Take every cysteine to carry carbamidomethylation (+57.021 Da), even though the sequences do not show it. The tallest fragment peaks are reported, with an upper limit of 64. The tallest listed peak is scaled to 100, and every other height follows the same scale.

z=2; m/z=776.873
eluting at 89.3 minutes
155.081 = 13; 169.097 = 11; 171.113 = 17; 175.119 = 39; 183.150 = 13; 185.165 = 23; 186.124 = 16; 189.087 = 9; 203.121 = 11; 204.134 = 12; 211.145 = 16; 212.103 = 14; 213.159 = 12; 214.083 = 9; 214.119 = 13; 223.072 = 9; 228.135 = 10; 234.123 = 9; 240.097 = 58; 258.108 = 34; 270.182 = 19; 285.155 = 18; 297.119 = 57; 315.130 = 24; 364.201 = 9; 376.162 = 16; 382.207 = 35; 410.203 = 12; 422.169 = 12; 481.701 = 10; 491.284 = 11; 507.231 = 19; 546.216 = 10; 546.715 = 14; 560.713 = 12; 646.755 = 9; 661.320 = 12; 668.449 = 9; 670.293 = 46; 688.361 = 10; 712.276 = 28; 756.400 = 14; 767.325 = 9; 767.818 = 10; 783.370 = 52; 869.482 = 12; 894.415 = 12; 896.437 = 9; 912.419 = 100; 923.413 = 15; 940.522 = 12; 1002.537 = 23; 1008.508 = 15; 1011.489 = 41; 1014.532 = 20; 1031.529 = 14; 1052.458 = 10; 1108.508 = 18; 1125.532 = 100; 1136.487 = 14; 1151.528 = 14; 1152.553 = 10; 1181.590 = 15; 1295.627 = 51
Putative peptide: EQGINVEIYNW(diox)R
Match confidence: 0.90
Lower-ranked matches: none found
Modifications: dioxidation on W11
Share of listed intensity explained: 57%
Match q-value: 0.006
Protein match: Periplasmic tricarboxylate binding receptor (TctC) (tctC, Q1LHF5)
Species: Cupriavidus metallidurans
Measured neutral mass: 1551.731 Da
Order taken from the database: E1-Q2, N10-W11
Fragment ions:
171.113	internal GI
175.119	y1
186.124	internal NV-CO
214.119	internal NV
228.135	internal IN
240.097	b2-H2O
258.108	b2
285.155	internal GIN
297.119	b3-H2O
315.130	b3
376.162	y2-NH3
410.203	b4-H2O
507.231	y3
670.293	y4
783.370	y5
894.415	y6-H2O
912.419	y6
1011.489	y7
1108.508	y8-NH3
1125.532	y8
1295.627	y10

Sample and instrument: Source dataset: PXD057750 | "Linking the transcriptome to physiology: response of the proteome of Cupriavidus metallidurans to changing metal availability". The sample was prepared from Cupriavidus metallidurans CH34. Experimental condition: medium: Tris-buffered mineral salt medium with sodium gluconate. Proteolysis: trypsin. Spectra from Orbitrap Exploris 480, fragmentation method HCD.